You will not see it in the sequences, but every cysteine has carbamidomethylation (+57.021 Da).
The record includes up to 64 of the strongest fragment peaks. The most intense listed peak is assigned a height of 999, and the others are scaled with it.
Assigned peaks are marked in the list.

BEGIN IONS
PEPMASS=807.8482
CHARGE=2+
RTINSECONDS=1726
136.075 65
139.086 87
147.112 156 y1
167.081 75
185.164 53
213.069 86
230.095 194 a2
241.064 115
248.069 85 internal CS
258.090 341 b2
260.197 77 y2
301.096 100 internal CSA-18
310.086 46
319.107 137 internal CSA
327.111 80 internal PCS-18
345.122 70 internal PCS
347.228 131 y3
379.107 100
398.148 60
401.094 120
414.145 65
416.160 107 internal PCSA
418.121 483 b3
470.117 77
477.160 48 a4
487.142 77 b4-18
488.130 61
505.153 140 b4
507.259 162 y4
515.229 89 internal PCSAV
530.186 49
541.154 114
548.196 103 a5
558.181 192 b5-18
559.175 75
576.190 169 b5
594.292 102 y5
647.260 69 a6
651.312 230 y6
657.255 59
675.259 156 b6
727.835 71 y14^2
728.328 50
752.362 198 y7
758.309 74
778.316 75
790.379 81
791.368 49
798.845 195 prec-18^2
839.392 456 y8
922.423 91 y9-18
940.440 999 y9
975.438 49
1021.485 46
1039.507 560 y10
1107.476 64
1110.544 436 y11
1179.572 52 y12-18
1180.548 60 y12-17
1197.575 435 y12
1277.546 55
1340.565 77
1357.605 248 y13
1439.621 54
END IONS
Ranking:
1. CPCSAVTSTGSCSIK (99%)
Theoretical neutral mass: 1613.6848 Da | Mass error: -1.8 ppm | Backbone bonds with an ion: 14 of 14 | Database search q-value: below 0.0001 | Source protein: Multiple epidermal growth factor-like domains protein 9 (MEGF9, Q9H1U4) | Residues: 349-363 | Species: Homo sapiens | Order not shown by the fragments: none

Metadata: The sample was obtained from Homo sapiens. Sample details: material: retinal pigment epithelium, organelle-enriched fraction; clinical group: early AMD (Minnesota Grading System stage 2). Cleavage enzyme: trypsin. Which instrument? Orbitrap Fusion Lumos.